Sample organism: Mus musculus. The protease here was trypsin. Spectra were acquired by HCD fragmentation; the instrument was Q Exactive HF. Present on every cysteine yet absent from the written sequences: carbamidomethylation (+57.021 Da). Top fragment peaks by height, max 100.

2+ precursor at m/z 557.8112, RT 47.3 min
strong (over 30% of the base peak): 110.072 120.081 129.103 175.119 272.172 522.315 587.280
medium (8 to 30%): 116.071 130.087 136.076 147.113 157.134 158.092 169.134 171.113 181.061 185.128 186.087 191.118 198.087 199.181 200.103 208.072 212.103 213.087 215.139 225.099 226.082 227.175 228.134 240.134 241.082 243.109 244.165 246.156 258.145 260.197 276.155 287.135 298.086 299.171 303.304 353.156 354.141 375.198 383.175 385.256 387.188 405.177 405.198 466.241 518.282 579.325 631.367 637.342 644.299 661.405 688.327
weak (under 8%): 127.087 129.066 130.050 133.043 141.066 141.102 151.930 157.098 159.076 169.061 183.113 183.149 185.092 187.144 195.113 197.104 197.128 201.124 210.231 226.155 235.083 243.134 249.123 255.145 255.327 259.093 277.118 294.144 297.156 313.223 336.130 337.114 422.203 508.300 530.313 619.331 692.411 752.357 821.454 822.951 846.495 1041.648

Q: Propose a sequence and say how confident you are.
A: QNQILLEEK
Conf.: high, 99%

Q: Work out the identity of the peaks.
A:
  147.113 y1
  276.155 y2
  405.198 y3
  518.282 y4
  631.367 y5
  243.109 b2
  129.103 y1-H2O
  130.087 y1-NH3
  258.145 y2-H2O
  387.188 y3-H2O
  225.099 b2-H2O
  226.082 b2-NH3
  353.156 b3-H2O
  354.141 b3-NH3
  466.241 b4-H2O
  579.325 b5-H2O
  692.411 b6-H2O
  821.454 b7-H2O

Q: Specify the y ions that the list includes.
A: y1, y2, y3, y4 and y5.